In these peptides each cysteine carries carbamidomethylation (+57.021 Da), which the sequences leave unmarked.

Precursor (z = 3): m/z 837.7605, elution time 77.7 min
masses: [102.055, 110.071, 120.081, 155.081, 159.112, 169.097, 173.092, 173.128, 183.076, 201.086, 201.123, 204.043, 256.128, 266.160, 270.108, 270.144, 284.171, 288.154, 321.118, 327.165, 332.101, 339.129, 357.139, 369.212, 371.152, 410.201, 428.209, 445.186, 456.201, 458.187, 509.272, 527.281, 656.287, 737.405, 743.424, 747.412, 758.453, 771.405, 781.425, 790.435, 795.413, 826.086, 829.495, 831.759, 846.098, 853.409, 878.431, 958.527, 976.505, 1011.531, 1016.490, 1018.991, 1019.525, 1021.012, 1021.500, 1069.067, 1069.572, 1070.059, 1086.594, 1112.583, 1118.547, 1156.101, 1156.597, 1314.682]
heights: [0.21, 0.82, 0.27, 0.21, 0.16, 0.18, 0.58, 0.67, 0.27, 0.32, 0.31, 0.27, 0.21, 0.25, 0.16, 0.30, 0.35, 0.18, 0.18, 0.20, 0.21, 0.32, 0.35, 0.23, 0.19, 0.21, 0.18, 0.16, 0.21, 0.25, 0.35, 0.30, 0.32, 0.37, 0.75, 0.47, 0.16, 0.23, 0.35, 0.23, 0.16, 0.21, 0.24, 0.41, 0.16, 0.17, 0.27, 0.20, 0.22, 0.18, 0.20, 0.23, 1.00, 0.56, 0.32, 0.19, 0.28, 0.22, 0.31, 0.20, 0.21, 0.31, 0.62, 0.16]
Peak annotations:
a1	102.06
H immonium	110.07
F immonium	120.08
a2	173.09
b2-H2O	183.08
b2	201.09
y2-H2O	266.16
b3-H2O	270.11
y2	284.17
b4-H2O	357.14
internal VQEA	428.21
b5-H2O	456.20
y6	758.45
y13-H2O++	781.43
y13++	790.44
y7	829.50
p-H2O+++	831.76
y8	958.53
y17++	1019.53
y18++	1069.07
y9-NH3	1069.57
y9	1086.59
y19++	1112.58
y20++	1156.10
y20++ isotope	1156.60
y11	1314.68
Top candidate: EASSVSEELHKEVQEAFLTLHK
Posterior probability: 99%
Modifications: none
Precursor mass error: -2.2 ppm
Bond coverage: 11 of 21
Precursor neutral mass: 2510.260 Da

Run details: Species: Homo sapiens. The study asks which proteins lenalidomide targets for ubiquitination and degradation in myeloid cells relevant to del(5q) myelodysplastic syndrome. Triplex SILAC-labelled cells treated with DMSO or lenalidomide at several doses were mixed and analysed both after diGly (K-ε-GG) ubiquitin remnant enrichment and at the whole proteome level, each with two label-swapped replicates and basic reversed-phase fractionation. Sample conditions: extract: whole proteome; method: triplex SILAC (light/medium/heavy), basic reversed-phase fractionation, Q Exactive; silac mix: light lenalidomide 1 uM, medium lenalidomide 10 uM, heavy DMSO; fraction: 11. The enzyme used for digestion was trypsin. The peptide ions were fragmented by HCD.